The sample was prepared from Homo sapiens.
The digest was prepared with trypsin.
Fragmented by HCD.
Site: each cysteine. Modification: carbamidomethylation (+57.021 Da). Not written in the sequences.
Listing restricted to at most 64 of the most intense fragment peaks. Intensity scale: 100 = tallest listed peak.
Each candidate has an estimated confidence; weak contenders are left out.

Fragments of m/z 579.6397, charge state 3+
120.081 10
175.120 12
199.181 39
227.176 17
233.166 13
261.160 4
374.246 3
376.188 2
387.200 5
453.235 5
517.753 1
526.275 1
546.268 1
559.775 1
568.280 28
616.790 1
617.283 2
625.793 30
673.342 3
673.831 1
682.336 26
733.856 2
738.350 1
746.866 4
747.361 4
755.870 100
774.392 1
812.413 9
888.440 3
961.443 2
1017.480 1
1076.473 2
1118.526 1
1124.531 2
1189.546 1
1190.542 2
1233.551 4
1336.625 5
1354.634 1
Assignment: IIFIDTENTFRPDR
Probability: 0.99
Precursor error: +4.6 ppm; Matched intensity: 94%; Organism: Homo sapiens; Neutral mass: 1735.897 Da; Residues the ladder does not order: N8-R11, P12-D13
Assignments:
120.081 10 Imm-F
175.120 12 y1
199.181 39 a2
227.176 17 b2
233.166 13 internal IF-CO
261.160 4 internal IF
374.246 3 b3
376.188 2 internal FID
387.200 5 y3
453.235 5 y7²⁺
517.753 1 y8²⁺
526.275 1 y4-NH3
546.268 1 ?
559.775 1 ?
568.280 28 y9²⁺
616.790 1 y10-H2O²⁺
617.283 2 y10-NH3²⁺
625.793 30 y10²⁺
673.342 3 y5-NH3
673.831 1 ?
682.336 26 y11²⁺
733.856 2 ?
738.350 1 ?
746.866 4 y12-H2O²⁺
747.361 4 y12-NH3²⁺
755.870 100 y12²⁺
774.392 1 y6-NH3
812.413 9 y13²⁺
888.440 3 y7-NH3
961.443 2 ?
1017.480 1 y8-NH3
1076.473 2 ?
1118.526 1 y9-NH3
1124.531 2 ?
1189.546 1 ?
1190.542 2 ?
1233.551 4 y10-NH3
1336.625 5 ?
1354.634 1 ?